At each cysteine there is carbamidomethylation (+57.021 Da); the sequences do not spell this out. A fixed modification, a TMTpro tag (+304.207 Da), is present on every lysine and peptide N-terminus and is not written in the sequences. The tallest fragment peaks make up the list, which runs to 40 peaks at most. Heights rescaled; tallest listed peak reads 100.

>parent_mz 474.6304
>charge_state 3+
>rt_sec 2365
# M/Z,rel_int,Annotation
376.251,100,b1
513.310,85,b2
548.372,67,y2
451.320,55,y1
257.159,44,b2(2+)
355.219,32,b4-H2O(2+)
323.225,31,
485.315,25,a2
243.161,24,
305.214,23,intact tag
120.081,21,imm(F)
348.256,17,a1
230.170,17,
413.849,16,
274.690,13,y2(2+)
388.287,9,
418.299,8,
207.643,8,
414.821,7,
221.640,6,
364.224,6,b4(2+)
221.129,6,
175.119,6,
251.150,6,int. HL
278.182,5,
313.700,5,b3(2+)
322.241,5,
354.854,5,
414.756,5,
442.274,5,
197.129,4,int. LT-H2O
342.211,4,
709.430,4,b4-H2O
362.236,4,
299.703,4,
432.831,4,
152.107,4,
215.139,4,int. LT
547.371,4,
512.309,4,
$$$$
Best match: AHLTFPK (near certain)
Modifications: only the fixed ones | Theoretical neutral mass: 1420.8688 Da | Error: +0.4 ppm | Cleavages seen: 6 of 6 | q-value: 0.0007 | Measured neutral mass: 1420.869 Da

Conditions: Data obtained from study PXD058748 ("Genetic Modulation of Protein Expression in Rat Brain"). Sample origin: Rattus norvegicus. Sample details: material: whole brain. The protease here was trypsin. Instrument: Orbitrap Fusion (fragmentation by HCD).